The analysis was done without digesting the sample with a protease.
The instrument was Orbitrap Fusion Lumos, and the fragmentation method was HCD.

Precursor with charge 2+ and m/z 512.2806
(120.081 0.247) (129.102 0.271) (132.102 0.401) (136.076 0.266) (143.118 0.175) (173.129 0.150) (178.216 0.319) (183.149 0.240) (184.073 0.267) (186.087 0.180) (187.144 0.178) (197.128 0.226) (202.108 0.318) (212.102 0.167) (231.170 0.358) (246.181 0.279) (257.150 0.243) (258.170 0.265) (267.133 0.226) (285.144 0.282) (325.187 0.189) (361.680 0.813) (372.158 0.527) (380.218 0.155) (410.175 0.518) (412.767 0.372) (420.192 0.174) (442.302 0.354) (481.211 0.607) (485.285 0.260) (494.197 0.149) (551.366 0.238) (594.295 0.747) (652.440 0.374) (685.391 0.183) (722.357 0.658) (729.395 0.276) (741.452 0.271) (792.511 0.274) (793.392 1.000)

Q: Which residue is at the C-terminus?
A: It is leucine or isoleucine (L/I).

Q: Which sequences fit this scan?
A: M(ox)YVAIQAVL
Match confidence: 99%

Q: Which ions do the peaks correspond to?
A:
| m/z | ion |
|---|---|
| 793.392 | b7 |
| 594.295 | b5 |
| 722.357 | b6 |
| 481.211 | b4 |
| 410.175 | b3 |
| 132.102 | y1 |
| 231.170 | y2 |
| 729.395 | b7-CH4SO |
| 136.076 | imm(Y) |

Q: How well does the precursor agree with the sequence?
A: Error in ppm: -0.4 (calculated m/z 512.2808).

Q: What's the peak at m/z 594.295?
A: For m/z 594.295, the assignment is b5: the first 5 residues (MYVAI), charge 1+.

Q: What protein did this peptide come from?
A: Actin, cytoplasmic 2 (ACTG1, P63261), residues 132 to 140; the same sequence is also encoded elsewhere (other genes: 8).